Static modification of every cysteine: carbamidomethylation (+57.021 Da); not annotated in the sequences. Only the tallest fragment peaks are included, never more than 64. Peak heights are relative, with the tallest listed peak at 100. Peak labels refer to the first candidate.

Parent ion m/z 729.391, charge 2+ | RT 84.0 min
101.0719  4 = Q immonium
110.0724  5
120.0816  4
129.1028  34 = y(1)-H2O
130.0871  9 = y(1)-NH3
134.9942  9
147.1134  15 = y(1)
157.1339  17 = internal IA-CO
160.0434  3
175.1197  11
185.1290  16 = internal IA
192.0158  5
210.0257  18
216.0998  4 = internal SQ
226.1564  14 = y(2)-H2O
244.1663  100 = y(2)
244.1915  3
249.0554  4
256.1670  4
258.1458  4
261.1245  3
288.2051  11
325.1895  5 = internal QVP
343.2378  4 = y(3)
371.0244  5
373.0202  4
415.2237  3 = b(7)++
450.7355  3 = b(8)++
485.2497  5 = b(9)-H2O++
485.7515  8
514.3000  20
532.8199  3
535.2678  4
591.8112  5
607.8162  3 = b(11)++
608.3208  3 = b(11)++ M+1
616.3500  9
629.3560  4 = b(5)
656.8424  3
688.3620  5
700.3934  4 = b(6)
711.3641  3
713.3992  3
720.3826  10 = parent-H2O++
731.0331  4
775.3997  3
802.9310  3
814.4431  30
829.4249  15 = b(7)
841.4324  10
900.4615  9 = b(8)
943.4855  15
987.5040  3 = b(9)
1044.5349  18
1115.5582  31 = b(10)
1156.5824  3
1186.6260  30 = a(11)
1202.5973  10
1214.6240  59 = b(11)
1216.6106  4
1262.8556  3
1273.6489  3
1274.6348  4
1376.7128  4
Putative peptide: IRDMIAEASQVPK
Match confidence: very strong
Chemical formula: C62H108N18O20S
Monoisotopic mass: 1456.7708 Da
Backbone bonds with an ion: 8 of 12
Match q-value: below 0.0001
Protein match: Large ribosomal subunit protein mL62 (Mrpl58, Q8R035)
Protein positions: 154-166
Stretches of unproven order: I1-I5

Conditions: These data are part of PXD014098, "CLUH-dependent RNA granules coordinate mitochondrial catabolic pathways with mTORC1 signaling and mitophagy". In terms of species, the sample is from Mus musculus. Conditions of this sample: material: primary hepatocytes; genotype: liver-specific Cluh knockout. Digestion was done with trypsin. Fragmentation: HCD; instrument: Q Exactive.